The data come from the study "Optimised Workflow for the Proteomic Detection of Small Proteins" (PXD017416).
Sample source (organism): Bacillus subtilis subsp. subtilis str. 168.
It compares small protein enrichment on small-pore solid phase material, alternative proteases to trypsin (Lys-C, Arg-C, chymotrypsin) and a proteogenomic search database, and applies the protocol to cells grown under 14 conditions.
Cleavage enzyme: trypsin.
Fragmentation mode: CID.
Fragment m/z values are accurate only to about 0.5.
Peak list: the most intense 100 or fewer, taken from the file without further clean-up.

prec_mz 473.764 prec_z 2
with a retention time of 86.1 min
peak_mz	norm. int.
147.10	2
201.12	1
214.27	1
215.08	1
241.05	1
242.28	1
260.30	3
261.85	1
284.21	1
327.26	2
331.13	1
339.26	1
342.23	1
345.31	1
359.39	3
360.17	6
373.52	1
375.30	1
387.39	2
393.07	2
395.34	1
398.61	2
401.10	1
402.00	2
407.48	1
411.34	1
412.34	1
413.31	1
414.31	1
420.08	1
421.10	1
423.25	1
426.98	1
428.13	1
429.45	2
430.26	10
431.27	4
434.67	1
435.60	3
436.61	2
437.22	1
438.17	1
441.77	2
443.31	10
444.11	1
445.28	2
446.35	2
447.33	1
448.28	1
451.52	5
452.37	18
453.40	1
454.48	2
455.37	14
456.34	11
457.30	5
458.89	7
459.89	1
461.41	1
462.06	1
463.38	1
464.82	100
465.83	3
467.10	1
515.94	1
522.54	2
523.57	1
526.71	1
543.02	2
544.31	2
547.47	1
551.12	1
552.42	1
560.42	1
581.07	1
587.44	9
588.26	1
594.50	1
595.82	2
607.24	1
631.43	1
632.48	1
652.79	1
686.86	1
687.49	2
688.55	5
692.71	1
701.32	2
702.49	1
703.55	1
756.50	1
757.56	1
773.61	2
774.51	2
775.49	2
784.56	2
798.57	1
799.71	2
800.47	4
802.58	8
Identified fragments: 260.30 (y2), 359.39 (y3), 360.17 (b3), 402.00 (y7^2+), 455.37 (b4-18), 464.82 (parent-18^2+), 587.44 (y5), 588.26 (y5 13C), 687.49 (b6), 688.55 (y6), 784.56 (y7-18), 800.47 (b7), 802.58 (y7)
Leading candidate: (+43.01)-TNTLDVLK (confidence 90%)
PTMs: carbamylation on the N-terminus | Bonds covered: 6 of 7 | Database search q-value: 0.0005 | Source protein: Putative NAD(P)H nitroreductase YodC (yodC, P81102) | Protein positions: 2-9 | Taxon: Bacillus subtilis | Measured neutral mass: 945.513 Da